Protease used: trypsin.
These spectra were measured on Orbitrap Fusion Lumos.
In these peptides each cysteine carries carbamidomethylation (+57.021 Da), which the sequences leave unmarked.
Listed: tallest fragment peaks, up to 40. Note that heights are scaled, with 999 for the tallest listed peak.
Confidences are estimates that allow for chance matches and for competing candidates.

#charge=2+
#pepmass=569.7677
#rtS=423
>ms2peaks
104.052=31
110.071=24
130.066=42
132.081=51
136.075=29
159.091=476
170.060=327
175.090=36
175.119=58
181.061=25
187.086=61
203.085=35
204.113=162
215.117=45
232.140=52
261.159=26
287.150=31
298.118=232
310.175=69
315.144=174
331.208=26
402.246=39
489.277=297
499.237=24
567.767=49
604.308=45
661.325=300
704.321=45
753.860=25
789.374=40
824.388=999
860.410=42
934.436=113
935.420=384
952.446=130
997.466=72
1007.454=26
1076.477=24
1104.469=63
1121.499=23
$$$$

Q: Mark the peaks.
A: 175.12 is y(1); 232.14 is y(2); 331.21 is y(3); 402.25 is y(4); 489.28 is y(5); 604.31 is y(6); 661.33 is y(7); 824.39 is y(8); 952.45 is y(9); 315.14 is b(2); 215.12 is y(2)-NH3; 934.44 is y(9)-H2O; 935.42 is y(9)-NH3; 298.12 is b(2)-NH3; 287.15 is a(2); 136.08 is imm(Y); 159.09 is imm(W)

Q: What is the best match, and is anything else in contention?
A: WQYGDSAVGR
Confidence in the match: 0.99

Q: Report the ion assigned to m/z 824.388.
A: Peak m/z 824.388 -> y(8): the last 8 residues (YGDSAVGR), charge 1+.

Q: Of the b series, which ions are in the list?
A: b2.